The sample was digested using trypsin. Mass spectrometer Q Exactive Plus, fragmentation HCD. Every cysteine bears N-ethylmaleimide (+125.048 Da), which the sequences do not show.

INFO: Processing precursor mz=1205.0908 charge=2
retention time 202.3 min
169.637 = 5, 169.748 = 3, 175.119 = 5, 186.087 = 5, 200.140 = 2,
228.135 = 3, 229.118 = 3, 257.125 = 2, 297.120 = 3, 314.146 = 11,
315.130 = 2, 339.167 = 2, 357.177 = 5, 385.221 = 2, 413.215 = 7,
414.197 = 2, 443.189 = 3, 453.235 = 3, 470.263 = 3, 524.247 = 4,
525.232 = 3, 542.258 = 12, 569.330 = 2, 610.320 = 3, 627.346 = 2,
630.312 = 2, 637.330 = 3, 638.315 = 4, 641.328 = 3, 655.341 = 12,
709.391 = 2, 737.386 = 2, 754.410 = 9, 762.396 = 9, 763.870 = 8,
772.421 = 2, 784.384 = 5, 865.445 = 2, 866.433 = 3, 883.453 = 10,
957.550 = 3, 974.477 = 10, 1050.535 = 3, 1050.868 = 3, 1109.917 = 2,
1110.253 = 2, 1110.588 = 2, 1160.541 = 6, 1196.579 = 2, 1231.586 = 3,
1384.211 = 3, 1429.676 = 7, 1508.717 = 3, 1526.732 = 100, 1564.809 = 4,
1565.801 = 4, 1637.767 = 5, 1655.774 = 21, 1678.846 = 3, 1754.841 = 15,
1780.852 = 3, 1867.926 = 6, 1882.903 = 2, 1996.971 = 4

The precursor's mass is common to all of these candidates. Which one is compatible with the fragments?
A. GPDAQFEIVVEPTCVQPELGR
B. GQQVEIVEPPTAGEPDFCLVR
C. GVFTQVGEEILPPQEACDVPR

Pick B, GQQVEIVEPPTAGEPDFCLVR.

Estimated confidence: 0.99
Peaks accounted for: 175.119: y1, 762.396: y5, 974.477: y7, 1160.541: y9, 1231.586: y10, 1429.676: y12, 1526.732: y13, 763.870: y13++, 1655.774: y14, 1754.841: y15, 1867.926: y16, 1996.971: y17, 186.087: b2, 314.146: b3, 413.215: b4, 542.258: b5, 655.341: b6, 754.410: b7, 883.453: b8, 1508.717: y13-H2O, 1637.767: y14-H2O, 297.120: b3-NH3, 524.247: b5-H2O, 525.232: b5-NH3, 637.330: b6-H2O, 638.315: b6-NH3, 737.386: b7-NH3, 865.445: b8-H2O, 866.433: b8-NH3, 385.221: a4, 627.346: a6, 1196.579: p-NH3++, 200.140: internal-QV-CO, 228.135: internal-QV, 229.118: internal-VE, 257.125: internal-QQ, 339.167: internal-QVE-H2O, 357.177: internal-QVE, 470.263: internal-QVEI